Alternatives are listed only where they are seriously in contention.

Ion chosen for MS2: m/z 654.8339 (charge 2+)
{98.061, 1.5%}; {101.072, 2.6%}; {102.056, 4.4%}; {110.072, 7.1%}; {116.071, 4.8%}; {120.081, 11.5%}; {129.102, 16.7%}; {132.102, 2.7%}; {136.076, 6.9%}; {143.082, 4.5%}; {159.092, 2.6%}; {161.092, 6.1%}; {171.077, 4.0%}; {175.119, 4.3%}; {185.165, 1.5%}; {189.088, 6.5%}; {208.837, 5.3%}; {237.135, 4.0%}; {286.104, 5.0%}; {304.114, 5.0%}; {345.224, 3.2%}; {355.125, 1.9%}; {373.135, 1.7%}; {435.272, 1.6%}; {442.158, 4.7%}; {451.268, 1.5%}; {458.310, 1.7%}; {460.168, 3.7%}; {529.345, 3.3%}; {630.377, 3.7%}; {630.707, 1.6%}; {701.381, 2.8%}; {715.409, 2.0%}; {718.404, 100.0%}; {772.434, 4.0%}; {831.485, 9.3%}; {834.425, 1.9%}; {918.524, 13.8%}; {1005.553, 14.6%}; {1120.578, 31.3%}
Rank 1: STDSSIPWFLR (confident, 99%)
Elemental formula: C60H89N15O18
Intensity explained: 71%
Cleavages seen: 7 of 10
Protein match: Zinc finger protein 410 (ZNF410, Q86VK4)
Position in protein: 157-167
Organism: Homo sapiens
Observed mass: 1307.653 Da
Ions assigned: 175.119 [y1+], 435.272 [y3+], 718.404 [y5+], 831.485 [y6+], 918.524 [y7+], 1005.553 [y8+], 1120.578 [y9+], 189.088 [b2+], 304.114 [b3+], 701.381 [y5-NH3+], 171.077 [b2-H2O+], 286.104 [b3-H2O+], 373.135 [b4-H2O+], 460.168 [b5-H2O+], 161.092 [a2+], 120.081 [immonium F], 159.092 [immonium W]

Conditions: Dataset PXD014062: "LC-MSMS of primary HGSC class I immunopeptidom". Source species: Homo sapiens. The sample: material: ovarian tumor tissue; clinical group: high-grade serous ovarian carcinoma; extract: MHC class I immunoprecipitated peptides (W6/32). Take into account that no protease digestion was applied to these peptides. Mass spectrometer used: Q Exactive HF.